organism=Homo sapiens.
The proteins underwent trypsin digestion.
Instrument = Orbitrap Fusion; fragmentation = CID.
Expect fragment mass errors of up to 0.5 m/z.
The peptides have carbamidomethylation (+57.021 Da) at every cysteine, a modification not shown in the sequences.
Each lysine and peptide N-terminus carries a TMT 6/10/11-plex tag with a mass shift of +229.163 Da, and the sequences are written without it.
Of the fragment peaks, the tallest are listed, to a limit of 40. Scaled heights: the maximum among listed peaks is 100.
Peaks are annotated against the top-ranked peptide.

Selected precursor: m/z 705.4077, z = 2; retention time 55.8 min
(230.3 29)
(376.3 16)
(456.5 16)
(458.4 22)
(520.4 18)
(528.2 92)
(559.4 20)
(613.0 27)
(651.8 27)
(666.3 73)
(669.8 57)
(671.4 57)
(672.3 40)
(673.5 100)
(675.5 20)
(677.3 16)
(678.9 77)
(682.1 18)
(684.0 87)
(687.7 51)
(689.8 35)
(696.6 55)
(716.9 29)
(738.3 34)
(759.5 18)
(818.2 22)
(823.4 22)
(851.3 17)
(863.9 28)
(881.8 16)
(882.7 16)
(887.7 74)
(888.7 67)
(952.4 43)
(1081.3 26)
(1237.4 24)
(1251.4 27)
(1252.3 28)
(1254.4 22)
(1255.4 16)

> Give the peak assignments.
| m/z | ion |
|---|---|
| 376.3 | y1 |
| 520.4 | y3 |
| 738.3 | y5 |
| 851.3 | y6 |
| 952.4 | y7 |
| 458.4 | b2 |
| 559.4 | b3 |
| 759.5 | b5 |
| 696.6 | precursor-H2O++ |

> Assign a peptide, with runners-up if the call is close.
* VETLSMSGK: confident

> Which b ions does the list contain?
b2, b3 and b5.

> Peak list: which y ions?
y1, y3, y5, y6 and y7.